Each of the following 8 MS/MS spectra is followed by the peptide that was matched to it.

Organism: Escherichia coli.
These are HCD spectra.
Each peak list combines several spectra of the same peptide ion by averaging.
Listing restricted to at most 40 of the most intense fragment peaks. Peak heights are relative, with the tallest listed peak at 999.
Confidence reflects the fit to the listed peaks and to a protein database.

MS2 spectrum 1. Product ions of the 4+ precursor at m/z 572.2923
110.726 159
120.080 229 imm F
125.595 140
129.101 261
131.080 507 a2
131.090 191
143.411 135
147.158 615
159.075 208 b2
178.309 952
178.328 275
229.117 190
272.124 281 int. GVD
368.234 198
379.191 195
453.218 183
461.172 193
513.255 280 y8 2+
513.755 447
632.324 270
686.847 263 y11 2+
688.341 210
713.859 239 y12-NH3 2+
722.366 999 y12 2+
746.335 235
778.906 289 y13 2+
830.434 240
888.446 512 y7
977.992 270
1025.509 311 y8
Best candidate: SAGVDAQTLASFLHDTQLQQR
Posterior probability: 90%

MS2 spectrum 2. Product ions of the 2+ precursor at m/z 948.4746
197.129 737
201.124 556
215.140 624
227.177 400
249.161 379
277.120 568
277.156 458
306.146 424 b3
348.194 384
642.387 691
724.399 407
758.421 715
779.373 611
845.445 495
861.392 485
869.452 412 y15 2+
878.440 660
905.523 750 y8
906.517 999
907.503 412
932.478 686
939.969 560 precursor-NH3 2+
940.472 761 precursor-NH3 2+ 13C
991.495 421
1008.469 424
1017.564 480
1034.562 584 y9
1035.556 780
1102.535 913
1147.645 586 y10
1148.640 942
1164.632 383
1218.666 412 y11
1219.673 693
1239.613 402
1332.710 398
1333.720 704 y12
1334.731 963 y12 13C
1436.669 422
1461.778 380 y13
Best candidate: SAFEQN[+0.9840]ALEGMLDTLKK
Posterior probability: 99%

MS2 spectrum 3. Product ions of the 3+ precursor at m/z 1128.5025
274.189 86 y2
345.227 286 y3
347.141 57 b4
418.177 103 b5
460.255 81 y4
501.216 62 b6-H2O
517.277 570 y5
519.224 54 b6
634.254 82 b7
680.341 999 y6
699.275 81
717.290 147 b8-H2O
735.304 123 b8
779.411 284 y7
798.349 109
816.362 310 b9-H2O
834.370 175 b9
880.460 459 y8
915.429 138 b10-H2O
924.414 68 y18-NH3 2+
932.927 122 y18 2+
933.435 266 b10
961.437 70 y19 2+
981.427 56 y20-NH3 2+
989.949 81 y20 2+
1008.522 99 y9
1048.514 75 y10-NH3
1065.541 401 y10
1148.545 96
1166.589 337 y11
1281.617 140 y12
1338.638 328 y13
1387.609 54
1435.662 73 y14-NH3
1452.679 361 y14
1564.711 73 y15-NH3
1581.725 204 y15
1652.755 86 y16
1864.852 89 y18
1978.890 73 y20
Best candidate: SGAMATDTVVNTGAEGGPDAENGDTGQTVYGDAVR
Posterior probability: 99%

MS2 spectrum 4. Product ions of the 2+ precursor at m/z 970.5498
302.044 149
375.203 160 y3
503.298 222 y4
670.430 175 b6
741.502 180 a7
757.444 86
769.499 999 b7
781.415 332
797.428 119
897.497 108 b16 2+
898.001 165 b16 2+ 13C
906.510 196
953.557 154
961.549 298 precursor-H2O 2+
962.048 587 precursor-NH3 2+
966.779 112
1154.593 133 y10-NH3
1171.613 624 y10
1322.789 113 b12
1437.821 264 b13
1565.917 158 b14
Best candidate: RVTTVLVPSQLQDKNNK
Posterior probability: 90%

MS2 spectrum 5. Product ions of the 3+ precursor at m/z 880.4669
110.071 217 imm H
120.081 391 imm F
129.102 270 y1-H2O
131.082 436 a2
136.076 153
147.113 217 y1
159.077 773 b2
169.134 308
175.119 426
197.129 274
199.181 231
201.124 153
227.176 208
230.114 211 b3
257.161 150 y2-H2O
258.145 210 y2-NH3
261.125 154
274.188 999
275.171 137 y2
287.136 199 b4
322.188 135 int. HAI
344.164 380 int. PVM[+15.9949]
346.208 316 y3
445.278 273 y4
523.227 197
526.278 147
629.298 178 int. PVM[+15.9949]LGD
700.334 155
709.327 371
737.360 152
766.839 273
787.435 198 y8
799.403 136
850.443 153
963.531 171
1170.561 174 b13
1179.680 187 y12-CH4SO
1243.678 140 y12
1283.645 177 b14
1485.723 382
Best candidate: SAAGFTLAGADHAIIPVM[+15.9949]LGDAVVAQK
Posterior probability: 90%

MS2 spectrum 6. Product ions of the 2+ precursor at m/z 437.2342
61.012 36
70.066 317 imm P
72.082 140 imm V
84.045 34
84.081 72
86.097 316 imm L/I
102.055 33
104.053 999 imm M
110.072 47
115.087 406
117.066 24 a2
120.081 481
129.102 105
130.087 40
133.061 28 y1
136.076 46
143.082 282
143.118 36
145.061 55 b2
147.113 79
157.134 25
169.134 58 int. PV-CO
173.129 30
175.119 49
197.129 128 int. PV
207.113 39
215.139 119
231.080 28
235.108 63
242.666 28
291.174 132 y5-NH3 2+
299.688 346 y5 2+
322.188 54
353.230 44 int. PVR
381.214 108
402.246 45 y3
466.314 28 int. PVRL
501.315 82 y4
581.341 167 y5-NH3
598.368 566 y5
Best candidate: SGMPVRLN
Posterior probability: 99%

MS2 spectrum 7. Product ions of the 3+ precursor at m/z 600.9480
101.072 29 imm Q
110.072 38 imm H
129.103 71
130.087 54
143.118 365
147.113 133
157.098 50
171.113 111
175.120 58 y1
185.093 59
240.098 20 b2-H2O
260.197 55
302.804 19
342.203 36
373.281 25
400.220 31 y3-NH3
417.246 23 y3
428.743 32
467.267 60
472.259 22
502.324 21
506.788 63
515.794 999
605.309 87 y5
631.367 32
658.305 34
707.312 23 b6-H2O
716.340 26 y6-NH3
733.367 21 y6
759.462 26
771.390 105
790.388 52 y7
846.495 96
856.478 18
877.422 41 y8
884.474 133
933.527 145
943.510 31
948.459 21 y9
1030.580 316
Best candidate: [+42.0106]-SQQHTTQASGQGMLER
Posterior probability: 90%

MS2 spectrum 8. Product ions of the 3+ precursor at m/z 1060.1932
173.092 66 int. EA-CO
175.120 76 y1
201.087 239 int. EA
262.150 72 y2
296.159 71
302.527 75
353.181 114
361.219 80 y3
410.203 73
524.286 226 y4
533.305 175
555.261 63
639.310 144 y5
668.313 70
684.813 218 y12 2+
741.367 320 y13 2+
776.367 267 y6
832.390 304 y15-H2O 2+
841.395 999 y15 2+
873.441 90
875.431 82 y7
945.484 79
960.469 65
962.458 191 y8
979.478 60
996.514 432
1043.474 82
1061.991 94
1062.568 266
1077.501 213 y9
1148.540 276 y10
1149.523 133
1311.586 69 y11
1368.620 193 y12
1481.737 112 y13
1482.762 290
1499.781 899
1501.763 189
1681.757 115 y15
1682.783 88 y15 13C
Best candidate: SDLALELDGAKN[+0.9840]LREAIGYADSVHDYVSR
Posterior probability: 99%